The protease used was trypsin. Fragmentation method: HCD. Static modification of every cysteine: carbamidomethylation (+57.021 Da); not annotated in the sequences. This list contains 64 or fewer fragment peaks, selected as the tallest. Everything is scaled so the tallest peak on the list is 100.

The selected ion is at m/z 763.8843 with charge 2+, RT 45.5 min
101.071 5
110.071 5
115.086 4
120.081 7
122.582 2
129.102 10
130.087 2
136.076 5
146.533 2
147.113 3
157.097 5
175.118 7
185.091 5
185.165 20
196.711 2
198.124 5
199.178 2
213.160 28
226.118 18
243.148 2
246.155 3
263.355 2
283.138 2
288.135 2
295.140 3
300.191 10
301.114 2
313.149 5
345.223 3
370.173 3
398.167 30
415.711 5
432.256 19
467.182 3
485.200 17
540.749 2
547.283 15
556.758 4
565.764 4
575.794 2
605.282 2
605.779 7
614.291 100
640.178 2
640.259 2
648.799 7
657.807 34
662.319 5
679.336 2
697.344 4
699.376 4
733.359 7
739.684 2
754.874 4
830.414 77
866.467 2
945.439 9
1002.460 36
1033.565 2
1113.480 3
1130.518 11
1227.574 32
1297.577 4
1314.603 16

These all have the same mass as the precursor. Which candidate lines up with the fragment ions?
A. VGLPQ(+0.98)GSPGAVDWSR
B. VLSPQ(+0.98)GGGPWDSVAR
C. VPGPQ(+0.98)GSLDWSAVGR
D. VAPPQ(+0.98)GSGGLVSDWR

Answer: B
Looking at matched b and y ions, we get 4 for A, 17 for B, 1 for C and 2 for D.

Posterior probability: 99%
Peak identities: 614.291: y12++; 830.414: y7; 657.807: y13++; 1227.574: y12; 398.167: internal-PQ(+0.98)GGG; 213.160: b2; 185.165: a2; 432.256: y4; 1314.603: y13; 547.283: y5; 1130.518: y11; 300.191: b3; 648.799: y13-H2O++; 605.779: y12-NH3++; 175.118: y1; 733.359: y6; 185.091: internal-SP; 415.711: y7++; 157.097: internal-SP-CO; 754.874: precursor-H2O++; 697.344: b8; 556.758: y11-H2O++; 565.764: y11++; 1297.577: y13-NH3; 345.223: y3; 246.155: y2; 605.282: y12-H2O++; 301.114: internal-Q(+0.98)GGG; 679.336: b8-H2O